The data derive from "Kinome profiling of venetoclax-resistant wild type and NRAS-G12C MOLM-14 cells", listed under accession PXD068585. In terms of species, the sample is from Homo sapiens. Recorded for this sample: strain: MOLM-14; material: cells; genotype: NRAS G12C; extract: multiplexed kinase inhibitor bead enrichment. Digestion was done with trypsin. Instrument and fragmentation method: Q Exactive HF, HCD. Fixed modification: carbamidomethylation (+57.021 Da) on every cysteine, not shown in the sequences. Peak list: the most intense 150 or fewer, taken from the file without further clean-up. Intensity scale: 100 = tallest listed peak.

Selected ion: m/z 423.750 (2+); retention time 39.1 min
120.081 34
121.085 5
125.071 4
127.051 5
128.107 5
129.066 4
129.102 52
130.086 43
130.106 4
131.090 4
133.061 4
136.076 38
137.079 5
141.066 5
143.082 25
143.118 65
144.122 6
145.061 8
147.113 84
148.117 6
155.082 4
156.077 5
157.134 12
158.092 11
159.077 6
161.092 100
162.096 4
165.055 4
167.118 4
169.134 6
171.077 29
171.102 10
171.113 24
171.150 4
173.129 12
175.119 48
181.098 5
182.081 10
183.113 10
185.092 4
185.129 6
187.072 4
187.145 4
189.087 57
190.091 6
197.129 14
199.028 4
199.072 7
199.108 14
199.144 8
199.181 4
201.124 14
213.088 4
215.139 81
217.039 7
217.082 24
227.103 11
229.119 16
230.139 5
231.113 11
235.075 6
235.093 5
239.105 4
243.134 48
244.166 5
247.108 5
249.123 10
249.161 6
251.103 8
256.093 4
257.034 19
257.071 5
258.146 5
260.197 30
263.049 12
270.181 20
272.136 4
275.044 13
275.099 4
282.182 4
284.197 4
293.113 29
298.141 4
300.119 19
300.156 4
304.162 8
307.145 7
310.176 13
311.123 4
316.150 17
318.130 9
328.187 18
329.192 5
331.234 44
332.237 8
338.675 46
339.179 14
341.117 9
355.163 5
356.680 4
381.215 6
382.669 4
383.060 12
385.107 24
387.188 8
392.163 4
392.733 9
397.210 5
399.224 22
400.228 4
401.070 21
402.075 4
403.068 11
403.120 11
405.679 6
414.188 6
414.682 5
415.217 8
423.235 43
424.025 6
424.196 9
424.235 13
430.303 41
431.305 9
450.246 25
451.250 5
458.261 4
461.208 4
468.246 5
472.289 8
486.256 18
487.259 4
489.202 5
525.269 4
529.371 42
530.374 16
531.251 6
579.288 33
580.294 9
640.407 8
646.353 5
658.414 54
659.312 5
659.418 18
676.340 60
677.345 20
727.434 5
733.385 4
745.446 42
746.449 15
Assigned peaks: 147.11 (y1); 260.20 (y2); 331.23 (y3); 430.30 (y4); 529.37 (y5); 658.41 (y6); 745.45 (y7); 189.09 (b2); 318.13 (b3); 129.10 (y1-H2O); 130.09 (y1-NH3); 640.41 (y6-H2O); 727.43 (y7-H2O); 171.08 (b2-H2O); 300.12 (b3-H2O); 161.09 (a2); 270.18 (VVA internal); 284.20 (VAI internal); 298.14 (SEV-H2O internal); 310.18 (EVV-H2O internal); 316.15 (SEV internal); 328.19 (EVV internal); 399.22 (EVVA internal); 415.22 (SEVV internal); 130.11 (y1-H2O isotope); 131.09 (y1-NH3 isotope); 148.12 (y1 isotope); 162.10 (a2 isotope); 190.09 (b2 isotope); 329.19 (EVV internal isotope); 332.24 (y3 isotope); 400.23 (EVVA internal isotope); 431.31 (y4 isotope); 530.37 (y5 isotope); 659.42 (y6 isotope); 746.45 (y7 isotope)
What it could be: {"TSEVVAIK": "99%"}
Protein: Serine/threonine-protein kinase TAO3 (TAOK3, Q9H2K8) | Location: 46-53 | Organism: Homo sapiens | Residues whose order the peaks leave open: none